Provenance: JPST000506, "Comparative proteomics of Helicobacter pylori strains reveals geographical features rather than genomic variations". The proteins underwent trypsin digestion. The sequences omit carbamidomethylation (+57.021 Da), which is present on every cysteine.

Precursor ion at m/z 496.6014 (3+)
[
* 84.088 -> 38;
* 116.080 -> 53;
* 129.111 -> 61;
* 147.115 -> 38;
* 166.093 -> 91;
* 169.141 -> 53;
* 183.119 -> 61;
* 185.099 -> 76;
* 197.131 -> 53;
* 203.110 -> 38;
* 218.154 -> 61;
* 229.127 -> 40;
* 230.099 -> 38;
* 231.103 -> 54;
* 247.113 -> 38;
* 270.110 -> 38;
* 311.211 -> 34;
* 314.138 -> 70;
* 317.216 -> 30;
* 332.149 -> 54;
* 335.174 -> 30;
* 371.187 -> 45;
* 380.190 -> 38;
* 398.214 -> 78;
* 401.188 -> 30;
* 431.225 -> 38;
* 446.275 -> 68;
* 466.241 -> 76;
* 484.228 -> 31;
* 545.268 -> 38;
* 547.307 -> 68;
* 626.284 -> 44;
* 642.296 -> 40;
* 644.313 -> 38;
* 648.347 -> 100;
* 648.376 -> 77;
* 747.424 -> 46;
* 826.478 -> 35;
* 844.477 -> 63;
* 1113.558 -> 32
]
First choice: VM(ox)KPGDPVTTEVAK
Confidence: 0.99
Precursor error: +8.2 ppm | Share of listed intensity explained: 34% | Bonds covered: 8 of 13 | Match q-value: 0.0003 | From protein: Bifunctional DNA-directed RNA polymerase subunit beta-beta' (rpoBC, O25806) | Position in protein: 381-394 | Species: Helicobacter pylori | Observed mass: 1486.782 Da | Order not fixed by the main ion series: V1-M2, P4-D6, T10-E11, V12-A13
Labelled peaks: 147.12: y1, 247.11: b2, 270.11: internal PGD, 314.14: b6-NH3 2+, 317.22: y3, 371.19: b7 2+, 547.31: y5, 626.28: b6-H2O, 644.31: b6, 648.35: y6, 747.42: y7, 826.48: y8-H2O, 844.48: y8, 1113.56: y11